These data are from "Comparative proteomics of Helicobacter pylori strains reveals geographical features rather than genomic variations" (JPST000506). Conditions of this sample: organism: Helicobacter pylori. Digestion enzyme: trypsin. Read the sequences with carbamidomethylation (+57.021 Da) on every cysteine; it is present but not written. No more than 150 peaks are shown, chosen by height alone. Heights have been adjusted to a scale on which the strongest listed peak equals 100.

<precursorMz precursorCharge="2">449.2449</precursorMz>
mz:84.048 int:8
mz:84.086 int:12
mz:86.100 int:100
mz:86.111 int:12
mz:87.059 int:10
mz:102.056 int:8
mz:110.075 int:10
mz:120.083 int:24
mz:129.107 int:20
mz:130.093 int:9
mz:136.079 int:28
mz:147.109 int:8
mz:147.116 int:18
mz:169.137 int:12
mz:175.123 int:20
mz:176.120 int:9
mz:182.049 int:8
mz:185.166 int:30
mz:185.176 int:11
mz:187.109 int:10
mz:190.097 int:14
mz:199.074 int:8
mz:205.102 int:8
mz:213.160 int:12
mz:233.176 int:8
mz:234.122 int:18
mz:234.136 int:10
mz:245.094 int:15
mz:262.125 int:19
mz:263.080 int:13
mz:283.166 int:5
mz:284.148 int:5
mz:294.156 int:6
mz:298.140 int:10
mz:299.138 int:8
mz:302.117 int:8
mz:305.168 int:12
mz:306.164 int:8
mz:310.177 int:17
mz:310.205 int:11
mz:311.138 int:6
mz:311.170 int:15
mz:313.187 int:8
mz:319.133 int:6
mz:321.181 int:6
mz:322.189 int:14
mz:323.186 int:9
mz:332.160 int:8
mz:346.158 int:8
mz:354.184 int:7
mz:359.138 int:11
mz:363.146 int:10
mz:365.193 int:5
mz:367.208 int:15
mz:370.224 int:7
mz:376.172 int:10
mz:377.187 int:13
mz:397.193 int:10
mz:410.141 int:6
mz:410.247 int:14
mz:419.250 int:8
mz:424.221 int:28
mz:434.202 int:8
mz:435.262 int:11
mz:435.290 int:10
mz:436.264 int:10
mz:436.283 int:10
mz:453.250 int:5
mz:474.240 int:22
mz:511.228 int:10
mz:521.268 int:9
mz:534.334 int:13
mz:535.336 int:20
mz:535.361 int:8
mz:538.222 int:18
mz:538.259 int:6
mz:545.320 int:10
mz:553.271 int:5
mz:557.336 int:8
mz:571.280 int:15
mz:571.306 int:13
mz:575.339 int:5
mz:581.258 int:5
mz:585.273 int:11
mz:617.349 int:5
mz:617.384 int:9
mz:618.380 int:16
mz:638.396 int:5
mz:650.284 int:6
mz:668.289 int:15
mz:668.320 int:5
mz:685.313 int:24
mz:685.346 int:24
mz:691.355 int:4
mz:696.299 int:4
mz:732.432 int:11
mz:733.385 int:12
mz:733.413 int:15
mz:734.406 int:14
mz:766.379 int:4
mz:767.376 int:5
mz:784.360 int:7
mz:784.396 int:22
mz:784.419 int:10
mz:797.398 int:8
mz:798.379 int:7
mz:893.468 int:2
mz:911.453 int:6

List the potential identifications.
1) IVNFGGYK [0.99]

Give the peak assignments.
m/z 120.083: imm F
m/z 136.079: imm Y
m/z 147.116: y1
m/z 185.166: a2
m/z 213.160: b2
m/z 310.177: y2
m/z 367.208: y3
m/z 424.221: y4
m/z 571.280: y5
m/z 668.289: y6-NH3
m/z 685.346: y6
m/z 733.385: b7-H2O
m/z 767.376: y7-NH3
m/z 784.396: y7

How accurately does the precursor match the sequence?
The calculated m/z is 449.2451, so the error is -0.4 ppm.